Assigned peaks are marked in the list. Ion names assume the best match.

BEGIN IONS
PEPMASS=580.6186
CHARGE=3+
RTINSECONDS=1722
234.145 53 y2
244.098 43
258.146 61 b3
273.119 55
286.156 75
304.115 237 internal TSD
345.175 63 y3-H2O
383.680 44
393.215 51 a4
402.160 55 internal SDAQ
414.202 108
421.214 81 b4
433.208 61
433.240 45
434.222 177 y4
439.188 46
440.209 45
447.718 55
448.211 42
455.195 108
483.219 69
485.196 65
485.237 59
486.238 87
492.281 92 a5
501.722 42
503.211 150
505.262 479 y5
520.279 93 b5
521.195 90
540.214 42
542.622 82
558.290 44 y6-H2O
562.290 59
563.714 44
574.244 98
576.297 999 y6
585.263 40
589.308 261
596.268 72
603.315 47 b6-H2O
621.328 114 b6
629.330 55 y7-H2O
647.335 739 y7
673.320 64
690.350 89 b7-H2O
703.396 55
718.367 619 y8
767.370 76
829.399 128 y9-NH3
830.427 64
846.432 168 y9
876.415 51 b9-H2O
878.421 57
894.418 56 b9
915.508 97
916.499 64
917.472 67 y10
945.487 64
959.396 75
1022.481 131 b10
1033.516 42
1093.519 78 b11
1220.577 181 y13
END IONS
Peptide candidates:
1. SGLYVTSDAQAAAAAESK 99%
Share of listed intensity explained: 65%
Bond coverage: 12 of 17
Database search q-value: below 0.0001
From protein: Peptide methionine sulfoxide reductase MsrA 1 (msrA1, Q9A9I6)
Neutral mass: 1738.834 Da
Order not fixed by the main ion series: S1-L3, S7-D8, A15-E16, S17-K18

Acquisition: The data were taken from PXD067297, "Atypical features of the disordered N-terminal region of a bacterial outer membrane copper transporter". The sample was obtained from Caulobacter vibrioides NA1000. The protease used was trypsin. Recorded on timsTOF Pro.